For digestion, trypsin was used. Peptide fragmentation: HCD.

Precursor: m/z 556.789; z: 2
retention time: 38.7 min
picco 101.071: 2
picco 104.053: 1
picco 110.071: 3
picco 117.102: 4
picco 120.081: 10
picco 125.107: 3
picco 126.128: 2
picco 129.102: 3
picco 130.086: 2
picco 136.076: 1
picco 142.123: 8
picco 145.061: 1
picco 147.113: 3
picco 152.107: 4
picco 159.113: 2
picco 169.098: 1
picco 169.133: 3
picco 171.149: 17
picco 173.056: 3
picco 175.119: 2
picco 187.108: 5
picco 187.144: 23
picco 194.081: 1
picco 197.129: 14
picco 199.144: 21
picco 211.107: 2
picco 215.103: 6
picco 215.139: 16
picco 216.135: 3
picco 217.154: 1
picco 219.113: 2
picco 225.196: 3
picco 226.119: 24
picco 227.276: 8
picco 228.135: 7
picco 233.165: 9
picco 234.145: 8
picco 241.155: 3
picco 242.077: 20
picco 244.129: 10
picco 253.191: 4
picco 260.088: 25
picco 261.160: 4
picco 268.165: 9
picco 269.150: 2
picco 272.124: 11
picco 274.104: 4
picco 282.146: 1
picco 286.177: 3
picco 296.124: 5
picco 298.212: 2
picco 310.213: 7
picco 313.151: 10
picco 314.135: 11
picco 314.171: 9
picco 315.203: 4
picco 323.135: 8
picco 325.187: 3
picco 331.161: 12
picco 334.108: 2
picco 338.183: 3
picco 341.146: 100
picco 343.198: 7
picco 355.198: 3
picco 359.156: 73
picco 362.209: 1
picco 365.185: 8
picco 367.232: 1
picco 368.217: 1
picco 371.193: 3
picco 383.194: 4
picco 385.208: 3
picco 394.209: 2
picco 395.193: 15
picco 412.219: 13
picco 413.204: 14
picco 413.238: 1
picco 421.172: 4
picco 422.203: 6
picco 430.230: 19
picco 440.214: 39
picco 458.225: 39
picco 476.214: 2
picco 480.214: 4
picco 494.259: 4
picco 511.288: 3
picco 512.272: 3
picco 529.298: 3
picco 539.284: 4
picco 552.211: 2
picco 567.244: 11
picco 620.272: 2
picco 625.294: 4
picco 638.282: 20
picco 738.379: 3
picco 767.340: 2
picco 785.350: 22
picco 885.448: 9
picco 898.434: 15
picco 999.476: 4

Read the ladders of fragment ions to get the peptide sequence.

The neutral mass of the precursor (m/z 556.789, 2+) is 1111.563 Da.

Here is the y series, read from the C-terminus and starting from water plus a proton (19.018):
y1 147.113: +128.095 = K
y2 234.145: +87.032 = S
y3 365.185: +131.040 = M
y4 480.214: +115.029 = D
y5 567.244: +87.030 = S
y6 638.282: +71.038 = A
y7 785.350: +147.068 = F
y8 898.434: +113.084 = L/I
y9 999.476: +101.042 = T
Intact peptide (MH+) less the final y ion: 113.09 = L/I

The matched peptide is LTLFASDMSK, calculated mass 1111.558 Da. The masses do not tell L from I, so that choice is not read from the ladders.

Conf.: secure
Explained peaks: 104.053 [immonium M]; 120.081 [immonium F]; 129.102 [y1-H2O]; 130.086 [y1-NH3]; 147.113 [y1]; 187.144 [a2]; 197.129 [b2-H2O]; 215.139 [b2]; 216.135 [y2-H2O]; 234.145 [y2]; 274.104 [internal ASD]; 310.213 [b3-H2O]; 334.108 [internal SDM]; 362.209 [internal TLF]; 365.185 [y3]; 421.172 [internal FASD]; 480.214 [y4]; 567.244 [y5]; 620.272 [y6-H2O]; 638.282 [y6]; 767.340 [y7-H2O]; 785.350 [y7]; 898.434 [y8]; 999.476 [y9]